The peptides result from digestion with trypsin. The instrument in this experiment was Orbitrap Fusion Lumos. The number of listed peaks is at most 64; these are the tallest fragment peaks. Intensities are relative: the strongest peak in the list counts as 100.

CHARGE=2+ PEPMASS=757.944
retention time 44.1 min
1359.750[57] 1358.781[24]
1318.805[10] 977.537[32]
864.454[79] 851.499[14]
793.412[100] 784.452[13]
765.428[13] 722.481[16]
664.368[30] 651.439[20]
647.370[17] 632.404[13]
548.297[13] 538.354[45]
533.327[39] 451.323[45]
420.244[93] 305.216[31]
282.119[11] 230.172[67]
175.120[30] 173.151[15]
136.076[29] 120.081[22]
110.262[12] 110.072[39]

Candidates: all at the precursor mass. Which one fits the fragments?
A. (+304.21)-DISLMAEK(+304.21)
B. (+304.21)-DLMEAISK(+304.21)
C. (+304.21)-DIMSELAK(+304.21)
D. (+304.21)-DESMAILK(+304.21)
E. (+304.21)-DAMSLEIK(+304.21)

(+304.21)-DLMEAISK(+304.21), candidate B.

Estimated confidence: firm, 99%
Annotation:
tag ion: 305.22
b1: 420.24
y1: 451.32
b2: 533.33
y2: 538.35
y3: 651.44
b3: 664.37
y4: 722.48
b4: 793.41
b5: 864.45
b6: 977.54